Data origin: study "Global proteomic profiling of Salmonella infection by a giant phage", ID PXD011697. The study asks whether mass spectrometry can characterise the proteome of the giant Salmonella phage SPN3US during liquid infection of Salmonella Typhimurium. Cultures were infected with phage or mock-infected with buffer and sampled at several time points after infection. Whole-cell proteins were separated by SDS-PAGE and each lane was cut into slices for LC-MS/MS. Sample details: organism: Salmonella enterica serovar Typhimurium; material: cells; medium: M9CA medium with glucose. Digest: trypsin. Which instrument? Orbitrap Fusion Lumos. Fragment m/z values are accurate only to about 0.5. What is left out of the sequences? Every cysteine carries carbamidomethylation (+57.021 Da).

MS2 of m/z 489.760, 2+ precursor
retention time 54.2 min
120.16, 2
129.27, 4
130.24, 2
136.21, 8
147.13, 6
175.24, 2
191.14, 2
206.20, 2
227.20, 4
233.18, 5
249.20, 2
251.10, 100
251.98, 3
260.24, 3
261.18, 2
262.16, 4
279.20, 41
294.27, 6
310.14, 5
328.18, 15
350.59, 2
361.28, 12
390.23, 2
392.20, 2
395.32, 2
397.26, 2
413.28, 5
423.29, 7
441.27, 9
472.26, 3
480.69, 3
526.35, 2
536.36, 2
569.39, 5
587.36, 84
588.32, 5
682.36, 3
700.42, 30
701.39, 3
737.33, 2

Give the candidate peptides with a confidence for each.
DYLPETIK, probability 0.99

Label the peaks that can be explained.
a2 at 251.10; y5 at 587.36; b2 at 279.20; y6 at 700.42; y3 at 361.28; immonium Y at 136.21; y5²⁺ at 294.27; y1 at 147.13; y5-H2O at 569.39; y5 iso1 at 588.32; y2 at 260.24; y6-H2O at 682.36; b3 at 392.20

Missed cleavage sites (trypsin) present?
Zero.

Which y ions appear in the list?
y1, y2, y3, y5 and y6.

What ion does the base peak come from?
For m/z 251.10, the assignment is a2: the first 2 residues (DY), charge 1+, minus CO.

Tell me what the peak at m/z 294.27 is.
For m/z 294.27, the assignment is y5²⁺: the last 5 residues (PETIK), charge 2+.